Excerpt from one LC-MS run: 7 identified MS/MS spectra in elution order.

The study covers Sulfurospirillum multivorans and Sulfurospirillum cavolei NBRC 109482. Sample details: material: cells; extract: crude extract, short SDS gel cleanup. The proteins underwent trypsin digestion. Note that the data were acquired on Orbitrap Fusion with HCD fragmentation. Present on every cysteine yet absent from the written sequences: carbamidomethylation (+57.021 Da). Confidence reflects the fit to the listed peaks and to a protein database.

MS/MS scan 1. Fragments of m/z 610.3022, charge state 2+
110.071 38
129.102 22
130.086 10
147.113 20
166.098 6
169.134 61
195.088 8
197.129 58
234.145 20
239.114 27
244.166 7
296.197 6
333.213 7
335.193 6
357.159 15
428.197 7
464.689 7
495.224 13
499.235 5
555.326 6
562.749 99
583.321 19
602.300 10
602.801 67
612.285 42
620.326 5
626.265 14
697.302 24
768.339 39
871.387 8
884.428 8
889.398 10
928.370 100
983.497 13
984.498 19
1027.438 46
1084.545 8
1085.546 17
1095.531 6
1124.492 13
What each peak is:
147.11	y(1) +K
234.15	y(2) +S
333.21	y(3) +V
239.11	b(2) +HT
129.10	y(1)-H2O
130.09	y(1)-NH3
110.07	immonium H
Peptide: HTVASEFDVSK (fairly confident)

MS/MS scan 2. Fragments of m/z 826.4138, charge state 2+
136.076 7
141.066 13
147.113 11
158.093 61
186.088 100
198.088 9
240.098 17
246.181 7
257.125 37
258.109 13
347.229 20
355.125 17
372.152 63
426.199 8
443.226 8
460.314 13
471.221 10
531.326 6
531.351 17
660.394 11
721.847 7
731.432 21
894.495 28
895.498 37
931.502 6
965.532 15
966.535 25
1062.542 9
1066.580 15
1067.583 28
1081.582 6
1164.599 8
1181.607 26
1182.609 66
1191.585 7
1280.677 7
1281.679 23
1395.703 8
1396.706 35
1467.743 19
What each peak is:
147.11	y(1) +K
246.18	y(2) +V
347.23	y(3) +T
460.31	y(4) +L
531.35	y(5) +A
660.39	y(6) +E
731.43	y(7) +A
894.50	y(8) +Y
965.53	y(9) +A
1066.58	y(10) +T
1181.61	y(11) +D
1280.68	y(12) +V
1395.70	y(13) +D
186.09	b(2) +NA
257.13	b(3) +A
372.15	b(4) +D
471.22	b(5) +V
240.10	b(3)-NH3
355.13	b(4)-NH3
158.09	a(2)
443.23	a(5)
258.11	internal AAD
136.08	immonium Y
Peptide: NAADVDTAYAEALTVK (confident)

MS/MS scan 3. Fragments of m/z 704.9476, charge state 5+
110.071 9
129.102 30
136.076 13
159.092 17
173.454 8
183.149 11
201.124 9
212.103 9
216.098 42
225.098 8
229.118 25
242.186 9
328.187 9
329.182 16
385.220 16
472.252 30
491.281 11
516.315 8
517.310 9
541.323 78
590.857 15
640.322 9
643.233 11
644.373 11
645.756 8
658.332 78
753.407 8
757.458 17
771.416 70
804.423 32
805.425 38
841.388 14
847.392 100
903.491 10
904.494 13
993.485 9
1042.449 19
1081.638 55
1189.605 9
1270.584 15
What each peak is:
385.22	y(3) +HTK
472.25	y(4) +S
658.33	y(5) +W
771.42	y(6) +L
491.28	y(8)++ +PL
216.10	b(2) +SQ
329.18	b(3) +I
1270.58	b(21)++
847.39	b(21)+++
129.10	y(1)-H2O
640.32	y(5)-H2O
753.41	y(6)-H2O
201.12	internal IS
225.10	internal SH
242.19	internal IK
110.07	immonium H
136.08	immonium Y
159.09	immonium W
Peptide: SQIKPEEYKDFYQQISHDSTDPLLWSHTK (fairly confident)

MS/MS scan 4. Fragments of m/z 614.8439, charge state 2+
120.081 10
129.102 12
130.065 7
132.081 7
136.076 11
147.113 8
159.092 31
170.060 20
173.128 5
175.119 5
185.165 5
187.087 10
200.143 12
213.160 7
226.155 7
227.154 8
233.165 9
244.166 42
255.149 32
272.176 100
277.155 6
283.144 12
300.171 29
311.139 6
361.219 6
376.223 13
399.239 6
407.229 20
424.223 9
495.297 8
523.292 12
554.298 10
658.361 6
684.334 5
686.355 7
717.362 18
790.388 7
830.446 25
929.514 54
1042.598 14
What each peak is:
147.11	y(1) +K
244.17	y(2) +P
407.23	y(3) +Y
554.30	y(4) +F
717.36	y(5) +Y
830.45	y(6) +L
929.51	y(7) +V
1042.60	y(8) +I
300.17	b(2) +WI
399.24	b(3) +V
129.10	y(1)-H2O
226.16	y(2)-H2O
272.18	a(2)
185.17	internal IV-CO
213.16	internal IV
277.16	internal LY
283.14	internal YF-CO
311.14	internal YF
376.22	internal VLY
424.22	internal LYF
523.29	internal VLYF
120.08	immonium F
136.08	immonium Y
159.09	immonium W
Peptide: WIVLYFYPK (confident)

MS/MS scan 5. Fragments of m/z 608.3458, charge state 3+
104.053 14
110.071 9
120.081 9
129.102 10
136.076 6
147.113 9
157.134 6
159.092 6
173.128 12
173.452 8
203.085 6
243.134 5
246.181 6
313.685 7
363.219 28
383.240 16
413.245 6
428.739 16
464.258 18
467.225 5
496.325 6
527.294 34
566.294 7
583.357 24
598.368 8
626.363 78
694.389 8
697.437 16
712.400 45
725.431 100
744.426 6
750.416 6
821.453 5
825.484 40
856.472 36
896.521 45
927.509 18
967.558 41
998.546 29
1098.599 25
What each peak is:
147.11	y(1) +K
246.18	y(2) +V
383.24	y(3) +H
496.33	y(4) +L
583.36	y(5) +S
712.40	y(6) +E
825.48	y(7) +L
413.25	y(7)++
896.52	y(8) +A
967.56	y(9) +A
1098.60	y(10) +M
527.29	b(5)
626.36	b(6) +V
313.69	b(6)++
725.43	b(7) +V
363.22	b(7)++
856.47	b(8) +M
428.74	b(8)++
927.51	b(9) +A
464.26	b(9)++
998.55	b(10) +A
129.10	y(1)-H2O
694.39	y(6)-H2O
598.37	a(6)
697.44	a(7)
203.09	internal MA
243.13	internal IE
467.23	internal ESLH
104.05	immonium M
110.07	immonium H
Peptide: RAGIEVVMAALESLHVK (confident)

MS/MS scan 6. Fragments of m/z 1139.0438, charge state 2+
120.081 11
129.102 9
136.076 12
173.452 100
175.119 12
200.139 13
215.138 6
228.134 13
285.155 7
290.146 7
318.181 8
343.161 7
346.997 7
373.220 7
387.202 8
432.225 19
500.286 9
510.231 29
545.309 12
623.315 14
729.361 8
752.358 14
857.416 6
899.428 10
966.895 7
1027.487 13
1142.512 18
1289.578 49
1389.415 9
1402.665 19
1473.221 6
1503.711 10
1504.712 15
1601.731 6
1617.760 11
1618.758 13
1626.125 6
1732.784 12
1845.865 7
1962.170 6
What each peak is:
175.12	y(1) +R
290.15	y(2) +D
510.23	y(4) +GY
623.32	y(5) +L
752.36	y(6) +E
899.43	y(7) +F
1027.49	y(8) +Q
1142.51	y(9) +D
1289.58	y(10) +F
1402.67	y(11) +I
1503.71	y(12) +T
1617.76	y(13) +N
1732.78	y(14) +D
1845.87	y(15) +L
318.18	b(3) +FGI
432.23	b(4) +N
545.31	b(5) +L
857.42	b(8)-H2O
200.14	internal IN-CO
215.14	internal TI
228.13	internal IN
285.16	internal GIN
343.16	internal NLD
120.08	immonium F
136.08	immonium Y
1504.71	y(12) M+1
1618.76	y(13) M+1
Peptide: FGINLDNTIFDQFELGYDR (confident)

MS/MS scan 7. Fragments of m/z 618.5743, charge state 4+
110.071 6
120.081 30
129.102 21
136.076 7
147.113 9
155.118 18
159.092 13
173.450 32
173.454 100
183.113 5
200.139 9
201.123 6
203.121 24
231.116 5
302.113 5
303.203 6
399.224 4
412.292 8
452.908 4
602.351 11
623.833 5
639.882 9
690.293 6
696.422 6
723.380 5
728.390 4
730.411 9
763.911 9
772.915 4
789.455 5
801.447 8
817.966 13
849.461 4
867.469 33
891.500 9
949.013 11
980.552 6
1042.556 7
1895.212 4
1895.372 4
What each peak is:
147.11	y(1) +K
867.47	y(8)
980.55	y(9) +L
639.88	y(12)++ +GLK
696.42	y(13)++ +L
789.46	y(15)++ +AD
817.97	y(16)++ +G
891.50	y(17)++ +F
949.01	y(18)++ +D
231.12	b(2) +VM
690.29	b(6)
129.10	y(1)-H2O
200.14	y(2)-H2O
201.12	y(2)-NH3
849.46	y(8)-H2O
203.12	a(2)
302.11	internal WD
399.22	internal DLGL
412.29	internal LGLK
110.07	immonium H
120.08	immonium F
159.09	immonium W
Peptide: VMGTWDFGADLGLKLPSNTLHAK (fairly confident)
Likely also present: QVGLEVFVVHHEVAQAQGEIGVK (4+, m/z 619.09): y(3) 303.20, y(6) 602.35, y(7) 730.41, y(8) 801.45